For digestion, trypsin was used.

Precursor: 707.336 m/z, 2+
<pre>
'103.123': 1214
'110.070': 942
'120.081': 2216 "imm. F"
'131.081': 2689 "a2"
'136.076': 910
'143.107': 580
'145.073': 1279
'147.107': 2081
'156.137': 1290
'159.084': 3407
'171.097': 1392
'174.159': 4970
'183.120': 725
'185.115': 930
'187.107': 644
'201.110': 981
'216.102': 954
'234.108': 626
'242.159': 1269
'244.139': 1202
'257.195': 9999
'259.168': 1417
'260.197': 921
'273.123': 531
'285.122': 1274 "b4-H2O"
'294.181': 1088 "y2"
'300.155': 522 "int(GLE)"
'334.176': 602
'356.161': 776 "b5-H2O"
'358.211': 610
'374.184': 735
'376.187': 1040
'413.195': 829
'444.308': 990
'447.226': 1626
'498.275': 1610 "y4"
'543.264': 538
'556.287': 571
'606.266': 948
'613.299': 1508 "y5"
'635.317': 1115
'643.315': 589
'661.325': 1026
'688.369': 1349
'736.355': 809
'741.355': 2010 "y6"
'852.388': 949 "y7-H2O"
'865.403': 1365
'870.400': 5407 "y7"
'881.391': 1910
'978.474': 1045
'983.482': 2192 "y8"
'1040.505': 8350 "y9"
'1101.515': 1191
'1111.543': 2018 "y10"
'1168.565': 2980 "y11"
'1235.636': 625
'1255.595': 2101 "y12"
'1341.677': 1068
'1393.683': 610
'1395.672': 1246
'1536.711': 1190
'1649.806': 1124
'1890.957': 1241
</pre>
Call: SASGAGLEQDGFFK (almost certain, 99%)
Mods: none
Chemical formula: C62H92N16O22
Calculated monoisotopic mass: 1412.6572 Da
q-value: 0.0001
Neutral mass: 1412.657 Da
Stretches of unproven order: S1-A2, G11-F12, F13-K14